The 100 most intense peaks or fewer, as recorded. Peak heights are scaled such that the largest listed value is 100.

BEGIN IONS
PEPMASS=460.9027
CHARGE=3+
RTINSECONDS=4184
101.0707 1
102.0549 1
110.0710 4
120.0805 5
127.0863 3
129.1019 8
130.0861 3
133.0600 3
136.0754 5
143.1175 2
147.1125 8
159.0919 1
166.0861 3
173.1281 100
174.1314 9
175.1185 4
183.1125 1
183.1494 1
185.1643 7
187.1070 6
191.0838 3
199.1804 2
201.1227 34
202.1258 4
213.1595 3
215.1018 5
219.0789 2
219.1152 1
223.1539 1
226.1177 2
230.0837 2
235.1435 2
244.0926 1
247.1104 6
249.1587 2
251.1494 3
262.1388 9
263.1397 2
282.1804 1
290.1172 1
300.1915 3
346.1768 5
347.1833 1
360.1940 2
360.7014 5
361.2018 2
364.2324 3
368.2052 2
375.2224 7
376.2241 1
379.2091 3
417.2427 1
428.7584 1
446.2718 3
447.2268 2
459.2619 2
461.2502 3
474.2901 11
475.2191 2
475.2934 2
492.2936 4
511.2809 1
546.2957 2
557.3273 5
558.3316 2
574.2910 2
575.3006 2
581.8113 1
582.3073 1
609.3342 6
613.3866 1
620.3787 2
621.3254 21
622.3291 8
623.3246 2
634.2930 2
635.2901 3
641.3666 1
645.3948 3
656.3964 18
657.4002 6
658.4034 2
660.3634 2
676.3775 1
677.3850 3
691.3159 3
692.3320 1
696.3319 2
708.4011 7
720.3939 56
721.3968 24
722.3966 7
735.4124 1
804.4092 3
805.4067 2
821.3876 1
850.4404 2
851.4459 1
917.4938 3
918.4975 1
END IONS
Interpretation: M(ox)AAAGLDDKLFGR
Confidence: 90%
Formula: C59H97N17O19S | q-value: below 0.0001 | Observed mass: 1379.686 Da
Peak assignments: 120.0805 = immonium F | 175.1185 = y1 | 191.0838 = a2 | 219.0789 = b2 | 226.1177 = b3-CH4SO | 290.1172 = b3 | 368.2052 = y6++ | 379.2091 = y3 | 492.2936 = y4 | 546.2957 = y10++ | 581.8113 = y11++ | 620.3787 = y5 | 735.4124 = y6 | 850.4404 = y7 | 851.4459 = y7 iso1
Probably mixed in: SLVM(ox)VLDK (2+, m/z 460.76): 147.1125 = y1 | 201.1227 = b2 | 262.1388 = y2 | 300.1915 = b3 | 375.2224 = y3 | 447.2268 = b4 | 474.2901 = y4 | 621.3254 = y5 | 720.3939 = y6

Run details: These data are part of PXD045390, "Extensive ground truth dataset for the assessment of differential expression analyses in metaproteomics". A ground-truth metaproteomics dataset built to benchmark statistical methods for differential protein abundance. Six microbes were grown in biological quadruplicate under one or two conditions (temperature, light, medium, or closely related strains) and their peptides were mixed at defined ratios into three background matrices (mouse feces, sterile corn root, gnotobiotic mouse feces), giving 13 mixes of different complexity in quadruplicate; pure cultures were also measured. The peptides come from proteins digested with trypsin. Acquired on Orbitrap Exploris 480 with HCD.